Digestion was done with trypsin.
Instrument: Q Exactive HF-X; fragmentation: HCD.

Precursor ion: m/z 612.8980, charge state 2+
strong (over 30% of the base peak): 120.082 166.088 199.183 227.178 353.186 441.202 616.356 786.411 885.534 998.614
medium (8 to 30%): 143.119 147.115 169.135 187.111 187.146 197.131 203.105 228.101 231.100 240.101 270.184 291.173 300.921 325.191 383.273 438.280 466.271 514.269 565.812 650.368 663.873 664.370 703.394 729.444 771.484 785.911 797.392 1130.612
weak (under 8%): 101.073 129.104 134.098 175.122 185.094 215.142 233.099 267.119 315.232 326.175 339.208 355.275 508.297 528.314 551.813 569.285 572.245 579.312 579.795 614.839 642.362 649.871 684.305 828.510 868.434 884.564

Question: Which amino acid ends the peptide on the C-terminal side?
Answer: Lysine (K)

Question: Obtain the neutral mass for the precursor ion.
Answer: 1223.781 Da, which is the difference m/z − 1.00728 multiplied by 2.

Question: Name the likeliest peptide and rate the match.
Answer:
1) ILIGVLPAAVMK 0.99

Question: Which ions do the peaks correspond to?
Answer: 147.12 is y1 +K, 616.36 is y6, 729.44 is y7 +L, 828.51 is y8 +V, 885.53 is y9 +G, 998.61 is y10 +I, 227.18 is b2 +IL, 129.10 is y1-18, 199.18 is a2, 270.18 is int(IGV), 339.21 is int(PAAV), 383.27 is int(LIGV)